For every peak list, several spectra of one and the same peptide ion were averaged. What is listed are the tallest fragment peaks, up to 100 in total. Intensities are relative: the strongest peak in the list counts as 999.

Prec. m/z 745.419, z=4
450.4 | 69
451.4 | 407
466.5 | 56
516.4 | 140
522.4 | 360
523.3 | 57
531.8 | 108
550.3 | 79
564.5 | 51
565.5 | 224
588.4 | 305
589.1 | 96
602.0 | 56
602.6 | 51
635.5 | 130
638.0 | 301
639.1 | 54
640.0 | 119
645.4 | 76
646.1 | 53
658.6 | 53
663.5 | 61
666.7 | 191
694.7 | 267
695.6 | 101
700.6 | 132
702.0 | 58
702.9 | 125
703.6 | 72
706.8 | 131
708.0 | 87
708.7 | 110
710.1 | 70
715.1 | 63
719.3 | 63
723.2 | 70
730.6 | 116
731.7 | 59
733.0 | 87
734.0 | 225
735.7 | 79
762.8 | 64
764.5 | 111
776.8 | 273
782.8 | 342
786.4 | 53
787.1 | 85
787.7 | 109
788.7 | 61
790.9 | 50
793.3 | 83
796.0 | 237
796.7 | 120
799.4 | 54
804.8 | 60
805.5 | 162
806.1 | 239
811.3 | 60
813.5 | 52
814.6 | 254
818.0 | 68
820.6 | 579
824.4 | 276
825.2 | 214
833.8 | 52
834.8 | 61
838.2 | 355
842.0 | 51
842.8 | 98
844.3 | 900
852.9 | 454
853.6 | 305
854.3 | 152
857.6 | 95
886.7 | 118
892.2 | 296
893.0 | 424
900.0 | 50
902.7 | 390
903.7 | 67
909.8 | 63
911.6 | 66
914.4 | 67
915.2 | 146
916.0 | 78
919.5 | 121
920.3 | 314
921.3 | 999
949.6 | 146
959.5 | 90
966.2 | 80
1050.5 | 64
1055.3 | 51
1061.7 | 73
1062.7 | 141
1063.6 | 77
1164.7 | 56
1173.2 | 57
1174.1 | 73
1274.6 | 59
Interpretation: (itraq8)-NMLQTGLIVGGWDK(itraq8)YEGGK(itraq8) (very strong)
PTMs: an iTRAQ 8-plex tag on the N-terminus, an iTRAQ 8-plex tag on K14 and an iTRAQ 8-plex tag on K19
Formula: C113[13C]21H216N33[15N]3O37S
Monoisotopic mass: 2977.6463 Da
Explained intensity: 25%
Backbone bonds with an ion: 11 of 18
Assigned peaks: 451.4: y1 | 565.5: y3 | 694.7: y4 | 857.6: y5 | 702.9: y7^2+ | 852.9: y10^2+ | 902.7: y11^2+ | 959.5: y12^2+ | 640.0: y12^3+ | 663.5: b3 | 949.6: b6 | 1062.7: b7 | 638.0: b9^2+ | 666.7: b10^2+ | 1061.7: b14^2+ | 522.4: a2 | 635.5: a3 | 695.6: y4 isotope | 1063.6: b7 isotope

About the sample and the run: The material is from Arabidopsis thaliana. Dissociation method: CID. Fragment masses are of low resolution, good to about 0.5 m/z.